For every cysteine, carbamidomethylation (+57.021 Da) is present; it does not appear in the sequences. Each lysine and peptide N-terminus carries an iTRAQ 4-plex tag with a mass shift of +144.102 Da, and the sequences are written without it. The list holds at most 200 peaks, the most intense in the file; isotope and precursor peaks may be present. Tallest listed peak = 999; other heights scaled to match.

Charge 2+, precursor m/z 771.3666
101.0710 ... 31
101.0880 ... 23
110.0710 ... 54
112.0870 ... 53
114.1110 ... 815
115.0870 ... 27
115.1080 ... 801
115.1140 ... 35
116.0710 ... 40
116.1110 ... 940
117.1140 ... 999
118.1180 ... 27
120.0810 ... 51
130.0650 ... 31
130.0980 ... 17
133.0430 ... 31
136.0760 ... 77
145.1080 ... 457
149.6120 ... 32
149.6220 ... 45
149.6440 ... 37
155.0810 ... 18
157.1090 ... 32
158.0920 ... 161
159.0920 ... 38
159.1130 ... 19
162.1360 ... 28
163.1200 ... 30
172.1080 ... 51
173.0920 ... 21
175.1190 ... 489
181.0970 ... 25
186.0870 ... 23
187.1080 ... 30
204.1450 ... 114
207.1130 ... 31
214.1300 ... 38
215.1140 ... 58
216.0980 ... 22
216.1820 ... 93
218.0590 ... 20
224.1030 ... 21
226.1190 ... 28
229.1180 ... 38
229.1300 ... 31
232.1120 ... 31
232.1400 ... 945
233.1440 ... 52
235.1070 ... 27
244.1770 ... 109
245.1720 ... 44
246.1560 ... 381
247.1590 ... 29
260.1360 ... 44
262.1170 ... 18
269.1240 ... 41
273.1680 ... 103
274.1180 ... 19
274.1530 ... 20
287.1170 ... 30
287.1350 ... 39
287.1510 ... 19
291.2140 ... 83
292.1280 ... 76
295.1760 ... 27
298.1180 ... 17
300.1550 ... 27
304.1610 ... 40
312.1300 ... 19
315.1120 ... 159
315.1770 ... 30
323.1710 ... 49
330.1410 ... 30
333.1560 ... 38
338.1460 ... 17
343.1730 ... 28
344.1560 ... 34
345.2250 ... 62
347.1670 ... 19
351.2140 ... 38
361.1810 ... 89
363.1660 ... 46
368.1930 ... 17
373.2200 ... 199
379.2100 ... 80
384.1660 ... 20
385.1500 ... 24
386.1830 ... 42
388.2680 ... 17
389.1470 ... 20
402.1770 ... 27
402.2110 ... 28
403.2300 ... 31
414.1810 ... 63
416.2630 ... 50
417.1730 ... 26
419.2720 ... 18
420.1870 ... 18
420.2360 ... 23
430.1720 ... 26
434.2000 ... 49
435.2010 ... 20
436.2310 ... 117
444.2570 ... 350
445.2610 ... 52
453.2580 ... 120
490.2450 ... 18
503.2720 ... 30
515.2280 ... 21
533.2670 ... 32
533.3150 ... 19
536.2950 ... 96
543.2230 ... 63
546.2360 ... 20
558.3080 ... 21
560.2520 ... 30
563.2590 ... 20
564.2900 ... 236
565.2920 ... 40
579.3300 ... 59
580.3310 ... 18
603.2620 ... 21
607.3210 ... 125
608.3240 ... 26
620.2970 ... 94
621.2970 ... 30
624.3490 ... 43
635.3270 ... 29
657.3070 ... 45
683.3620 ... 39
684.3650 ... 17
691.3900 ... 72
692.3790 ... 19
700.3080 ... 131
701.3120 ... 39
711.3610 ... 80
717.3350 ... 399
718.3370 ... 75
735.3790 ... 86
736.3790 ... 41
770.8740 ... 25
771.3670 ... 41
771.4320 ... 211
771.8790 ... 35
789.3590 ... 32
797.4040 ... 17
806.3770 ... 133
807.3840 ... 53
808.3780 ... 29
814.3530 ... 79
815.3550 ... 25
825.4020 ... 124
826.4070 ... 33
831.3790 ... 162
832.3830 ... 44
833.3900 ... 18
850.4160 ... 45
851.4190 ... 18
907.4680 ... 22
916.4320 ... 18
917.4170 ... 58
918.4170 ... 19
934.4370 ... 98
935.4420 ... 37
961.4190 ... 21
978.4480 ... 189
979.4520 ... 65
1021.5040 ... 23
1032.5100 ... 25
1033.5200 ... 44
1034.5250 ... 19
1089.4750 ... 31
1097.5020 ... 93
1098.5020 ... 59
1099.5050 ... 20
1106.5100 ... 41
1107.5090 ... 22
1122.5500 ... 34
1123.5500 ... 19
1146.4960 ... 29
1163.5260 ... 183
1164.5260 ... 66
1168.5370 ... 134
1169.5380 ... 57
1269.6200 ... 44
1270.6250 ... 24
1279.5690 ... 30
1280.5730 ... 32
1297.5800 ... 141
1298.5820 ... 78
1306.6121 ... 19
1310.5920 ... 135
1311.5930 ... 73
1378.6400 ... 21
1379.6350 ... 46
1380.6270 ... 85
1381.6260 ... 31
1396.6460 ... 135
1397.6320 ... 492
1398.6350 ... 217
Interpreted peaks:
ion	m/z
y1	175.1190
y2	304.1610
y3	403.2300
y4	563.2590
y6	717.3350
y7	831.3790
y8	978.4480
y9	1106.5100
y10	1163.5260
y11	1310.5920
b1	232.1400
b2	379.2100
b3	436.2310
b4	564.2900
b5	711.3610
b6	825.4020
y1-H2O	157.1090
y1-NH3	158.0920
y2-NH3	287.1350
y4-NH3	546.2360
y6-NH3	700.3080
y7-NH3	814.3530
y8-NH3	961.4190
y9-NH3	1089.4750
y10-NH3	1146.4960
a1	204.1450
a2	351.2140
a4	536.2950
a5	683.3620
a6	797.4040
p(2+)	771.3670
internal NPG	269.1240
internal PGC	315.1120
internal FGQ	333.1560
internal CVE	389.1470
internal PGCV	414.1810
internal PGCVE	543.2230
immonium Q	101.0710
immonium R-NH3	112.0870
immonium F	120.0810
immonium C(cam)	133.0430
cleaved tag	145.1080
reporter	114.1110
reporter	115.1080
reporter	115.1140
reporter	116.1110
reporter	117.1140
reporter M+1	118.1180
b1 M+1	233.1440
b4 M+1	565.2920
a5 M+1	684.3650
y6-NH3 M+1	701.3120
y6 M+1	718.3370
y7-NH3 M+1	815.3550
b6 M+1	826.4070
y7 M+1	832.3830
y7 M+2	833.3900
y8 M+1	979.4520
y9 M+1	1107.5090
y10 M+1	1164.5260
y11 M+1	1311.5930
Putative IDs:
1. SFGQFNPGCVER (0.99)
Mods: only the fixed ones
Molecular formula: C64[13C]3H100N19[15N]O20S
Error: -1.8 ppm
Share of listed intensity explained: 56%
Residues whose order the peaks leave open: P7-G8

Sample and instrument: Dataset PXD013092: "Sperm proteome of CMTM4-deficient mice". The sample material stems from Mus musculus. Conditions of this sample: material: sperm; itraq mix: Cmtm4 knockout and wild type. Protein digestion was performed with trypsin. Run on Q Exactive.